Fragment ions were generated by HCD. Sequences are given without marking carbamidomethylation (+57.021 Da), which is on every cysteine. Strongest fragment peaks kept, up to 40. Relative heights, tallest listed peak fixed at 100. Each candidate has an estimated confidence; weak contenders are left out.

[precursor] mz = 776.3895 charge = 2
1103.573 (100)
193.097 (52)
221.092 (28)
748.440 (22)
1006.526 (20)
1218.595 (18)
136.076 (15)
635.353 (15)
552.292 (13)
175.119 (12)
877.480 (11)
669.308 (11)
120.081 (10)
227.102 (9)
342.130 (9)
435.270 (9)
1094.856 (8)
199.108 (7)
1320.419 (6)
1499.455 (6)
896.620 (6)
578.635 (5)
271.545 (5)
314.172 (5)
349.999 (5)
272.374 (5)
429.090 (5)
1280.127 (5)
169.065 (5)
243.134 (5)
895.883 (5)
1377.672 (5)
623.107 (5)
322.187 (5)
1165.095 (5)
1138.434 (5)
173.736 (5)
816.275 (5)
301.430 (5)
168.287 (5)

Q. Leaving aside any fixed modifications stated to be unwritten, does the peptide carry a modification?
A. No reportable modification.

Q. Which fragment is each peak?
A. 175.119: y1 +R, 322.187: y2 +F, 435.270: y3 +I, 635.353: y5 +AE, 748.440: y6 +L, 877.480: y7 +E, 1006.526: y8 +E, 1103.573: y9 +P, 552.292: y9^2, 1218.595: y10 +D, 221.092: b2 +GY, 1377.672: b12, 193.097: a2, 199.108: internal PE-CO, 227.102: internal PE, 243.134: internal EL, 314.172: internal ELA, 342.130: internal DPE, 669.308: internal PEELAE, 120.081: imm. F, 136.076: imm. Y

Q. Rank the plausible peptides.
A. GYIDPEELAEIFR
P(correct): 99%

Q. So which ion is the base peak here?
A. That's y9 at m/z 1103.573, in other words the last 9 residues (PEELAEIFR), charge 1+.